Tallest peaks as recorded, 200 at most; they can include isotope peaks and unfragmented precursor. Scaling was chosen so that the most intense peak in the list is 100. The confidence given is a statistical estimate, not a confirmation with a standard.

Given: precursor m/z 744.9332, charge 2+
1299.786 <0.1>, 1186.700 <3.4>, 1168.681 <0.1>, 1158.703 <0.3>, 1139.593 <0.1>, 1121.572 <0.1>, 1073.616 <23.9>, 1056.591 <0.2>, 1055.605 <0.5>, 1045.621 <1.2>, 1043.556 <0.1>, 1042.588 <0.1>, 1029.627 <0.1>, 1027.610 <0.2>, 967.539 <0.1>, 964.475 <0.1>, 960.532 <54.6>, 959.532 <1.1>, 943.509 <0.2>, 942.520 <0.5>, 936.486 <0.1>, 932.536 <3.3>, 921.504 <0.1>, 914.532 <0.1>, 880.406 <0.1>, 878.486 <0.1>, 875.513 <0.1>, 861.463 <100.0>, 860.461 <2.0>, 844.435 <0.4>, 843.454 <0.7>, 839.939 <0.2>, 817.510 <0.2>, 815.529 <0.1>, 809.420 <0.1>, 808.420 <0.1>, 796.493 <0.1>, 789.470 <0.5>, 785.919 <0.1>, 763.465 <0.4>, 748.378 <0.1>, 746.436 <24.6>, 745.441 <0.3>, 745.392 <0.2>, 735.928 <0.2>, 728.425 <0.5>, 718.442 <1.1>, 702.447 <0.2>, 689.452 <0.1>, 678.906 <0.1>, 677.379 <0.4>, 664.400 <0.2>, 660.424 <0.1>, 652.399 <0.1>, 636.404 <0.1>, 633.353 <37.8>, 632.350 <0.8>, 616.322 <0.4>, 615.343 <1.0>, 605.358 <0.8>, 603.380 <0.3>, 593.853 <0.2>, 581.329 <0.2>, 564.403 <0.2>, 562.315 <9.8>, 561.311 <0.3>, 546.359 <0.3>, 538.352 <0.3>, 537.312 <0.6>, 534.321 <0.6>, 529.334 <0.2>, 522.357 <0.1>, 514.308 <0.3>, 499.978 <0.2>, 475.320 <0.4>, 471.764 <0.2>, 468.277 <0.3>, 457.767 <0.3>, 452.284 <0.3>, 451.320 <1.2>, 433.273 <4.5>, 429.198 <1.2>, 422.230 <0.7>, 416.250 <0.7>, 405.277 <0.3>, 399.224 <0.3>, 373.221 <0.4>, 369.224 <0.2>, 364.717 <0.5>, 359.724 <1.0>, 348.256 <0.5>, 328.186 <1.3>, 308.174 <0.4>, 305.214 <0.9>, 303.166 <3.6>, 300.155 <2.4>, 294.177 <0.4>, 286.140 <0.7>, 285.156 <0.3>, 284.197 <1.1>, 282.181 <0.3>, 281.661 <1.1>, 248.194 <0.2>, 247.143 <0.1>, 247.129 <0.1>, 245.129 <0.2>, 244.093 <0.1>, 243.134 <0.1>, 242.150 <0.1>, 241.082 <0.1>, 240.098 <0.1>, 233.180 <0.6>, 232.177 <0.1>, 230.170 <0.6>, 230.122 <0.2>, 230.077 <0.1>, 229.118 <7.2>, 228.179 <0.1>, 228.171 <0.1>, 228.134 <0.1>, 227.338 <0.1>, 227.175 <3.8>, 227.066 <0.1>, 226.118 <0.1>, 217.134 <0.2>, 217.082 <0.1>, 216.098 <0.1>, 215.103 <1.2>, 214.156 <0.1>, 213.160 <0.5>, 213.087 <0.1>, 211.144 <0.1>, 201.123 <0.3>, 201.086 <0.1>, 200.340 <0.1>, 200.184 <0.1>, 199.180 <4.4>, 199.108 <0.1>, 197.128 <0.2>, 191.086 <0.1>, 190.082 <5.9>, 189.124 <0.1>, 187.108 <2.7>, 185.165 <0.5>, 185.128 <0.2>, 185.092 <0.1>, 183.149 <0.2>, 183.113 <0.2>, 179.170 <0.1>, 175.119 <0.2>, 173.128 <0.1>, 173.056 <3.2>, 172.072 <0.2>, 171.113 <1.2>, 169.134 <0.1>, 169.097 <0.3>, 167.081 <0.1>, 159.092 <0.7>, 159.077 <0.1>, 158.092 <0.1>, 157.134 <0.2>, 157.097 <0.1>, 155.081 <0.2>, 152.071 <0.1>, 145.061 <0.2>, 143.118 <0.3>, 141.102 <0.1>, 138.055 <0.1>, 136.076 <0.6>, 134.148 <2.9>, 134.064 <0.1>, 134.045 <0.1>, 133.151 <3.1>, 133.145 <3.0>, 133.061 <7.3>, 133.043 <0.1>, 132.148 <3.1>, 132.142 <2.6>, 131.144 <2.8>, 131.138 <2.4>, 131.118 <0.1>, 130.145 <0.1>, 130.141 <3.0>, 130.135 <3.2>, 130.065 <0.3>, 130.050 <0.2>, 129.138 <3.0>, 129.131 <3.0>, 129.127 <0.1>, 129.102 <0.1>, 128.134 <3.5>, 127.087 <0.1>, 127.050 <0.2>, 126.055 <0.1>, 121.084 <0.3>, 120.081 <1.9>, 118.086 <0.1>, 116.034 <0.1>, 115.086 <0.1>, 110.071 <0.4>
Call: (+304.21)-QEAIDVLLLGN
Estimated confidence: 99%
PTMs: a TMTpro tag on the N-terminus; Bond coverage: 8 of 10; Observed mass: 1487.852 Da
Annotated peaks:
116.034	y1-NH3
128.134	reporter
129.127	reporter
129.131	reporter
129.138	reporter
130.135	reporter
130.141	reporter
130.145	reporter
131.138	reporter
131.144	reporter
132.142	reporter
132.148	reporter
133.145	reporter
133.151	reporter
134.148	reporter
143.118	int(LG-CO)
157.134	int(AI-CO)
171.113	int(LG)
172.072	y2-H2O
173.056	y2-NH3
185.128	int(AI)
185.165	int(VL-CO)
187.108	int(DV-CO)
190.082	y2
191.086	y2 13C
199.180	int(LL-CO)
200.184	int(LL-CO) 13C
201.086	int(EA)
201.123	int(ID-CO)
213.160	int(VL)
215.103	int(DV)
227.175	int(LL)
229.118	int(ID)
230.122	int(ID) 13C
284.197	int(LLG)
285.156	y3-H2O
286.140	y3-NH3
300.155	int(AID)
303.166	y3
305.214	intact tag
328.186	int(IDV)
399.224	y4-NH3
405.277	a1
416.250	y4
429.198	int(EAID)
433.273	b1
529.334	y5
534.321	a2
562.315	b2
605.358	a3
615.343	b3-H2O
616.322	b3-NH3
633.353	b3
728.425	b4-H2O
735.928	p-H2O++
843.454	b5-H2O
844.435	b5-NH3
861.463	b5
932.536	a6
942.520	b6-H2O
943.509	b6-NH3
960.532	b6
1045.621	a7
1055.605	b7-H2O
1056.591	y10
1073.616	b7
1158.703	a8
1168.681	b8-H2O
1186.700	b8
1299.786	b9

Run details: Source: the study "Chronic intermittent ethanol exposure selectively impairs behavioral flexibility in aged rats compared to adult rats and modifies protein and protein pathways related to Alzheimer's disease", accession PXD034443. Origin (species): Rattus norvegicus. Recorded for this sample: material: hippocampus; time: aged (70 weeks old at start); tmt mix: ethanol gavage and water gavage rats; fraction: 24. Proteolytic enzyme: trypsin. MS/MS acquired on Q Exactive HF.